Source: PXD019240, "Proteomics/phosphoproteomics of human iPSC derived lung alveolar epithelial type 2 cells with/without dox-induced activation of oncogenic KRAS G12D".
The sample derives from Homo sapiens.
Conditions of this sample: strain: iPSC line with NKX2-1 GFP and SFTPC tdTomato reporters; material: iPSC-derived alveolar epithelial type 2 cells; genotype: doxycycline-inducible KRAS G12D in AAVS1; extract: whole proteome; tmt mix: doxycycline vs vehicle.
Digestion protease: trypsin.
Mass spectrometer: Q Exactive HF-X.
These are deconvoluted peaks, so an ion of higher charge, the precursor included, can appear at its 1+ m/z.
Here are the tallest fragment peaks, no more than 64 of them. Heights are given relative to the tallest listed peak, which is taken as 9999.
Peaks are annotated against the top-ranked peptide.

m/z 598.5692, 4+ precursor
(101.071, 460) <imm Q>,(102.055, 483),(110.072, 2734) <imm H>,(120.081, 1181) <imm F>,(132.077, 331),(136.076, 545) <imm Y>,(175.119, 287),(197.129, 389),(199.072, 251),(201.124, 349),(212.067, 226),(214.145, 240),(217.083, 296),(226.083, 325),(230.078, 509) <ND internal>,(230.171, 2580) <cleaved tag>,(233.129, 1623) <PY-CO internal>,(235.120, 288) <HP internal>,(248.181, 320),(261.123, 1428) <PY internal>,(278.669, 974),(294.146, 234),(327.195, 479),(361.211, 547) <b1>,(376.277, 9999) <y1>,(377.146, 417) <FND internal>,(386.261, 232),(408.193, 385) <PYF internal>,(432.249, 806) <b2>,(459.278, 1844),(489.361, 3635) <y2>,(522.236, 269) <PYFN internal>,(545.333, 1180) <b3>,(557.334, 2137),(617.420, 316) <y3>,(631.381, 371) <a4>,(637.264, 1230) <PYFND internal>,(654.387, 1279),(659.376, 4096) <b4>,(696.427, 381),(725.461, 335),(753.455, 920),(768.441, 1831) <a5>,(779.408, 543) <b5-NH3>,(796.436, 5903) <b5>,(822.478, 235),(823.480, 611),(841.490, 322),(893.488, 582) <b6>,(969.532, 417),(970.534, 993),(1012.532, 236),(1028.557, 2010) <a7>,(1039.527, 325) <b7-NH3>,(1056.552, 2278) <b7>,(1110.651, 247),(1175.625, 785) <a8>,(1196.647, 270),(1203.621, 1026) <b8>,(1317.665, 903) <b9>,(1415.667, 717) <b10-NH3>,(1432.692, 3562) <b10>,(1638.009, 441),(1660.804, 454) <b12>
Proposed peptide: [+229.1629]-MALNHPYFNDLDNQIK[+229.1629], probability 0.99
PTMs: a TMT 6/10/11-plex tag on the N-terminus and a TMT 6/10/11-plex tag on K16
Chemical formula: C102[13C]8H169N25[15N]2O30S
Monoisotopic mass: 2390.2458 Da
Mass error: +0.8 ppm
Matched intensity: 78%
Backbone bonds with an ion: 14 of 15
Organism: Homo sapiens
Measured neutral mass: 2390.248 Da
Residues the ladder does not order: L11-D12